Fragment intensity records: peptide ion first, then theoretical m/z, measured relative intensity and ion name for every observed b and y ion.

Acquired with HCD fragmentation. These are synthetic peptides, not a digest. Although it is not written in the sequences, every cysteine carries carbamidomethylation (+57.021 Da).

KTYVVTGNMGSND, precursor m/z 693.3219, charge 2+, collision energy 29
134.045|7 = y_1+
230.150|19 = b_2+
248.088|93 = y_2+
335.120|23 = y_3+
392.141|19 = y_4+
393.213|16 = b_3+
432.235|8 = b_8++
492.282|70 = b_4+
497.755|7 = b_9++
523.182|28 = y_5+
526.266|5 = b_10++
569.782|3 = b_11++
591.350|100 = b_5+
637.225|6 = y_6+
692.398|41 = b_6+
694.246|14 = y_7+
749.419|13 = b_7+
795.294|32 = y_8+
863.462|58 = b_8+
894.362|13 = y_9+
993.431|2 = y_10+
994.503|39 = b_9+
1051.524|27 = b_10+
1138.556|29 = b_11+

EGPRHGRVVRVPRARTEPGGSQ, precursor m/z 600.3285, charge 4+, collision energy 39
147.076|100 = y_1+
212.107|8 = b_6+++
234.108|34 = y_2+
382.220|9 = b_10+++
395.707|27 = b_7++
440.225|12 = b_4+
445.204|46 = y_5+
499.627|9 = b_13+++
575.340|11 = b_15+++
589.003|14 = y_16+++
609.022|10 = b_16+++
653.696|19 = y_18+++
684.388|11 = b_18+++
703.395|25 = b_19+++
722.402|32 = b_20+++
751.413|13 = b_21+++
902.433|9 = y_9+

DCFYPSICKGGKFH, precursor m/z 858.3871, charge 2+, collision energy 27
156.077|40 = y_1+
276.065|48 = b_2+
303.145|14 = y_2+
423.133|72 = b_3+
488.262|2 = y_4+
517.266|2 = y_9++
545.283|11 = y_5+
565.792|40 = y_10++
586.197|15 = b_4+
647.324|25 = y_11++
673.378|5 = y_6+
720.858|11 = y_12++
780.852|5 = b_13++
800.874|13 = y_13++
833.409|15 = y_7+
946.493|7 = y_8+
1033.525|7 = y_9+
1130.578|100 = y_10+
1293.641|10 = y_11+
1413.629|3 = b_12+
1440.709|3 = y_12+

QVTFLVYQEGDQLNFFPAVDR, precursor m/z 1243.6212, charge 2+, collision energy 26
175.119|5 = y_1+
228.134|5 = b_2+
290.146|17 = y_2+
329.182|4 = b_3+
389.214|3 = y_3+
476.250|4 = b_4+
557.304|100 = y_5+
589.334|18 = b_5+
688.403|14 = b_6+
704.373|37 = y_6+
851.441|16 = y_7+
851.466|16 = b_7+
965.484|18 = y_8+
1078.568|11 = y_9+
1206.627|3 = y_10+
1321.654|4 = y_11+
1378.675|17 = y_12+
1507.718|12 = y_13+
1635.776|3 = y_14+
1635.801|3 = b_14+
1798.839|14 = y_15+
1897.908|3 = y_16+

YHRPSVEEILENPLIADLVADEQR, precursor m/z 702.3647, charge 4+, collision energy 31
175.119|11 = y_1+
229.119|15 = b_3++
303.178|5 = y_2+
432.220|8 = y_3+
489.912|7 = b_12+++
499.738|6 = b_8++
522.263|6 = b_13+++
547.247|19 = y_4+
556.280|23 = b_9++
612.822|19 = b_10++
618.284|52 = y_5+
677.344|26 = b_11++
697.369|7 = b_18+++
717.353|33 = y_6+
734.365|100 = b_12++
782.891|12 = b_13++
830.437|13 = y_7+
839.433|31 = b_14++
895.975|8 = b_15++
931.494|15 = b_16++
945.464|19 = y_8+
969.513|9 = y_17++
989.007|17 = b_17++
1016.501|28 = y_9+
1111.553|6 = b_9+
1129.585|18 = y_10+
1130.602|12 = b_20++

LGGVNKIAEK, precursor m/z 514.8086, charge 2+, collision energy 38
147.113|67 = y_1+
171.113|32 = b_2+
228.134|28 = b_3+
276.155|9 = y_2+
327.203|8 = b_4+
347.193|24 = y_3+
351.711|7 = y_6++
429.756|25 = y_8++
458.267|100 = y_9++
460.277|20 = y_4+
569.341|23 = b_6+
702.414|35 = y_6+
753.462|10 = b_8+
801.483|11 = y_7+
858.504|19 = y_8+
915.526|59 = y_9+

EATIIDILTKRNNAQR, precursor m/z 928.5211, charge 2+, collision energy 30
175.119|16 = y_1+
302.135|5 = b_3+
374.215|1 = y_3+
415.219|3 = b_4+
550.818|3 = y_9++
602.300|4 = y_5+
607.360|100 = y_10++
643.330|4 = b_6+
664.873|2 = y_11++
721.415|2 = y_12++
758.402|2 = y_6+
828.481|4 = y_14++
841.465|2 = b_15++
864.000|15 = y_15++
1681.923|5 = b_15+

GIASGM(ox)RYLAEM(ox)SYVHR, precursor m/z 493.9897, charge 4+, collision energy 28
171.113|70 = b_2+
175.119|37 = y_1+
206.127|3 = y_3++
242.150|7 = b_3+
312.178|30 = y_2+
331.174|8 = y_5++
404.692|26 = y_6++
411.246|51 = y_3+
469.213|23 = y_7++
504.732|15 = y_8++
548.926|7 = y_13+++
574.310|37 = y_4+
577.936|35 = y_14+++
601.615|100 = y_15+++
661.342|83 = y_5+
808.377|29 = y_6+
822.885|23 = y_13++
866.401|37 = y_14++
937.420|17 = y_7+
1008.457|18 = y_8+

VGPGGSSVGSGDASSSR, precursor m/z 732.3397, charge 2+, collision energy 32
157.097|2 = b_2+
175.119|3 = y_1+
254.150|1 = b_3+
262.151|2 = y_2+
311.171|4 = b_4+
349.183|3 = y_3+
368.193|4 = b_5+
436.215|5 = y_4+
455.225|3 = b_6+
461.715|1 = y_10++
507.252|19 = y_5+
542.257|3 = b_7+
548.747|1 = y_12++
605.768|1 = y_14++
622.279|3 = y_6+
641.325|2 = b_8+
654.295|100 = y_15++
679.301|12 = y_7+
682.805|36 = y_16++
698.347|1 = b_9+
766.333|14 = y_8+
785.379|1 = b_10+
823.354|78 = y_9+
922.422|19 = y_10+
957.427|1 = b_12+
1009.454|24 = y_11+
1028.464|1 = b_13+
1096.487|13 = y_12+
1115.496|1 = b_14+
1153.508|13 = y_13+
1210.529|15 = y_14+
1289.560|1 = b_16+
1307.582|2 = y_15+
1364.604|1 = y_16+

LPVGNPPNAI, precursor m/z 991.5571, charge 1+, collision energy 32
211.144|2 = b_2+
310.213|1 = b_3+
317.182|1 = y_3+
367.234|1 = b_4+
414.235|8 = y_4+
481.277|8 = b_5+
511.287|100 = y_5+
578.330|3 = b_6+
625.330|1 = y_6+
682.352|1 = y_7+
789.425|1 = b_8+
860.462|2 = b_9+
878.473|2 = y_9+

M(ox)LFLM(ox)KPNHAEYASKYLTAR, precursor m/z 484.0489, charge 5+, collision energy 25
175.119|8 = y_1+
246.156|10 = y_2+
261.127|40 = b_2+
312.179|37 = y_5++
347.204|99 = y_3+
408.195|12 = b_3+
419.743|22 = y_7++
424.891|11 = y_11+++
455.261|80 = y_8++
460.288|100 = y_4+
504.256|17 = b_8++
536.793|91 = y_9++
540.943|98 = y_14+++
572.786|20 = b_9++
583.641|38 = y_15+++
601.314|76 = y_10++
623.351|57 = y_5+
632.653|32 = y_16+++
636.833|29 = y_11++
670.347|29 = y_17+++

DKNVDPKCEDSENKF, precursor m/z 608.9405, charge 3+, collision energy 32
166.086|9 = y_1+
244.129|24 = b_2+
294.181|13 = y_2+
358.172|14 = b_3+
408.224|9 = y_3+
457.241|17 = b_4+
479.227|1 = b_8++
514.703|2 = y_8++
543.748|2 = b_9++
572.267|70 = b_5+
578.751|7 = y_9++
601.261|4 = b_10++
624.299|9 = y_5+
627.277|100 = y_10++
644.777|1 = b_11++
669.320|1 = b_6+
684.790|3 = y_11++
709.299|2 = b_12++
734.325|3 = y_12++
739.326|5 = y_6+
766.320|2 = b_13++
791.346|11 = y_13++
797.415|2 = b_7+
830.368|1 = b_14++
868.368|5 = y_7+
1028.399|13 = y_8+
1156.494|2 = y_9+
1253.547|2 = y_10+

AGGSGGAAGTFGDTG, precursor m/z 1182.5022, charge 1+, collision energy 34
129.066|11 = b_2+
177.087|30 = y_2+
186.087|39 = b_3+
273.119|34 = b_4+
292.114|13 = y_3+
330.141|34 = b_5+
349.135|10 = y_4+
387.162|53 = b_6+
458.199|100 = b_7+
496.204|68 = y_5+
529.237|46 = b_8+
586.258|27 = b_9+
597.251|19 = y_6+
654.273|14 = y_7+
687.306|20 = b_10+
725.310|23 = y_8+

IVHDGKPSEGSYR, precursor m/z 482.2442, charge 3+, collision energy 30
175.119|5 = y_1+
213.160|8 = b_2+
338.182|3 = y_2+
350.219|10 = b_3+
398.185|18 = y_7++
482.236|100 = y_4+
482.248|100 = b_9++
490.743|6 = y_9++
548.257|24 = y_10++
611.278|10 = y_5+
616.786|65 = y_11++
666.321|11 = y_12++
698.310|10 = y_6+
795.363|37 = y_7+
980.480|5 = y_9+
1095.506|4 = y_10+